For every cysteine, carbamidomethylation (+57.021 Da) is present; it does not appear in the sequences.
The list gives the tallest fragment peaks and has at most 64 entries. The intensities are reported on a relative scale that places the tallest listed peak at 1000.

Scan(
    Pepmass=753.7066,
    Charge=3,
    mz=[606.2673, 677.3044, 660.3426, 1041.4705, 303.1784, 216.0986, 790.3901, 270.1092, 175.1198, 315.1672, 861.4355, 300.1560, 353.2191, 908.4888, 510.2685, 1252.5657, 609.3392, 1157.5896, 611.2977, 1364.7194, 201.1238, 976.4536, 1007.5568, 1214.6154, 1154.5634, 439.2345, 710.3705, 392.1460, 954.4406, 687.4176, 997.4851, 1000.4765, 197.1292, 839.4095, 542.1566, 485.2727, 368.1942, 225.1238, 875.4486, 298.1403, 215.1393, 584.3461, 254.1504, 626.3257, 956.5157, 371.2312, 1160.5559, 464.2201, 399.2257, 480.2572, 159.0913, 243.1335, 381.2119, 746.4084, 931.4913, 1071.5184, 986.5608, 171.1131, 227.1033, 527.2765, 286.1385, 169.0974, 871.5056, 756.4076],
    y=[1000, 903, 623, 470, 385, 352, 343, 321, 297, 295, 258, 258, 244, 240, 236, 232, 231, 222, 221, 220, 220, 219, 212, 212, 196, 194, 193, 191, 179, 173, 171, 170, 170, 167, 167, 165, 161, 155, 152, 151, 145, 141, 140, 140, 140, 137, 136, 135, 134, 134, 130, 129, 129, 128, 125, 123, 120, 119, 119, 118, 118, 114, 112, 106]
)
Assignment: ELGVPAAQAAVFEDALAGMDAGR
ID confidence: very high
Lower-ranked matches: none
Modifications: none
Molecular formula: C97H155N27O33S
Protein's organism: Streptomyces rimosus
Measured neutral mass: 2258.098 Da
Residues the ladder does not order: E1-L2, P5-A10, F12-E13, G18-D20, A21-G22
Assignments: y1+ = 175.1198; y3+ = 303.1784; y6+ = 606.2673; y7+ = 677.3044; y8+ = 790.3901; y9+ = 861.4355; y10+ = 976.4536; y12+ = 1252.5657; b2+ = 243.1335; b3+ = 300.1560; b4+ = 399.2257; b10+ = 908.4888; b11+ = 1007.5568; y21-NH3++ = 1000.4765; b2-H2O+ = 225.1238; b4-H2O+ = 381.2119; a2+ = 215.1393; a4+ = 371.2312; GVP internal = 254.1504; PAAQ internal = 368.1942; FED internal = 392.1460; PAAQA internal = 439.2345; PAAQAA internal = 510.2685

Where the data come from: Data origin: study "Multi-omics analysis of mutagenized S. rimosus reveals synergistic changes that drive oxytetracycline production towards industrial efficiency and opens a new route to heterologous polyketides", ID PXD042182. Organism: Streptomyces rimosus subsp. rimosus. Conditions of this sample: material: cells. The digestion used trypsin. MS/MS acquired on Q Exactive HF. Multiply charged fragments may be listed at their singly charged m/z, since the data were charge-deconvoluted.